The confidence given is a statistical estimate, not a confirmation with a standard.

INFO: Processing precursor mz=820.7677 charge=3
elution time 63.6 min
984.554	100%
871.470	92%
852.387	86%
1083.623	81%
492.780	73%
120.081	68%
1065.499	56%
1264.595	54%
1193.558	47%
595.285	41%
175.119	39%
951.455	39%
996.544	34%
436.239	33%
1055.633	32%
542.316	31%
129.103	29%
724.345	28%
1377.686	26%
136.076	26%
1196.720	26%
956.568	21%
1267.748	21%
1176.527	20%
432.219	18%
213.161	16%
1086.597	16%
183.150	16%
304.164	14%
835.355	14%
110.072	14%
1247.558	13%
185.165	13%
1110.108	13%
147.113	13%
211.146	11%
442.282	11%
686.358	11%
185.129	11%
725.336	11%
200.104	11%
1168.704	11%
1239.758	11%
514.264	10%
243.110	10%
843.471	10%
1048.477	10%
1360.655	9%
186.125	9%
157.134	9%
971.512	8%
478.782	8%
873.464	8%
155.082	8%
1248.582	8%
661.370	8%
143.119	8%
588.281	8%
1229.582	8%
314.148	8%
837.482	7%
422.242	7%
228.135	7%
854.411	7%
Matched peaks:
y1 +R 175.12
y2 +E 304.16
y3 +Q 432.22
y4 +Y 595.29
y6 +QE 852.39
y7 +V 951.46
y8 +N 1065.50
y9 +Q 1193.56
y10 +A 1264.60
y11 +L 1377.69
b4 514.26
b7 +PLF 871.47
b7 2+ 436.24
b8 +L 984.55
b8 2+ 492.78
b9 +V 1083.62
b9 2+ 542.32
b11 +LA 1267.75
y6-NH3 835.36
y8-NH3 1048.48
y9-NH3 1176.53
y9-H2O 2+ 588.28
y10-NH3 1247.56
y11-NH3 1360.66
a7 843.47
a9 1055.63
a11 1239.76
int(LA-CO) 157.13
int(PL-CO) 183.15
int(LA) 185.13
int(LV-CO) 185.17
int(AQ) 200.10
int(PL) 211.15
int(LV) 213.16
int(VQ) 228.14
int(QN) 243.11
int(AQN) 314.15
imm(F) 120.08
imm(Y) 136.08
Interpretation: LRDEPLFLVLAQNVQEYQER
Confidence: 99%
Modified residues: none
Elemental formula: C110H174N30O34
Theoretical neutral mass: 2459.2809 Da
Mass error: +0.2 ppm
Matched intensity: 78%
Backbone bonds with an ion: 13 of 19
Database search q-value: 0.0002
Neutral mass: 2459.281 Da
Order taken from the database: L1-E4, P5-F7, Q15-E16

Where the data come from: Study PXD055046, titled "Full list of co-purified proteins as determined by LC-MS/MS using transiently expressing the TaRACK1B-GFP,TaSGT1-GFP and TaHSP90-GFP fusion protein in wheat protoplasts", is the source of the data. The sample material stems from Triticum aestivum. Conditions of this sample: material: protoplasts; genotype: transient expression of TaSGT1-GFP; treatment: bait TaSGT1-GFP; time: 16 h after transfection; extract: immunoprecipitation eluate. Protease used: trypsin. Fragmentation used: HCD.